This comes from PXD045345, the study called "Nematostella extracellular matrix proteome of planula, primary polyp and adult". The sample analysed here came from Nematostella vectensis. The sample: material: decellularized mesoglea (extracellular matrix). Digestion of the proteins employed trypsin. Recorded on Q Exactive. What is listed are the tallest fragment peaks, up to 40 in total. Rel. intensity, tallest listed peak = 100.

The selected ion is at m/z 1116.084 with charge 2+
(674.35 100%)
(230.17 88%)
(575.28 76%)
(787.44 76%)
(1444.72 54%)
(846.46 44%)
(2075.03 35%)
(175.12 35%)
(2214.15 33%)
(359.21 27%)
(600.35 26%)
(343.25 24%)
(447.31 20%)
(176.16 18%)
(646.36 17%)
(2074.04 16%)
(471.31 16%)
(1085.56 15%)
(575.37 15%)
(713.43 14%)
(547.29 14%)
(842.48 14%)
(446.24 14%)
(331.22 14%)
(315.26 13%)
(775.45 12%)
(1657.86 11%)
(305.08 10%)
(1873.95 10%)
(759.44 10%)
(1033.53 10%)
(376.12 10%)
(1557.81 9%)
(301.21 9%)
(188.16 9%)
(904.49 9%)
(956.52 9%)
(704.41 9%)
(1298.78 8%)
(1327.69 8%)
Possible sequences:
1. [+229.1629]-ESEVIPSEVADTLNTLER (high, 90%)
Elemental formula: C92[13C]4H160N23[15N]O36
Backbone bonds with an ion: 7 of 17
Observed mass: 2230.153 Da
Order not fixed by the main ion series: P6-D11, T12-E17
What each peak is: y1 175.12, y7 846.46, y13 1444.72, y14 1557.81, b1 359.21, b2 446.24, b3 575.28, b4 674.35, b5 787.44, a1 331.22, a3 547.29, a4 646.36, a5 759.44, cleaved tag 230.17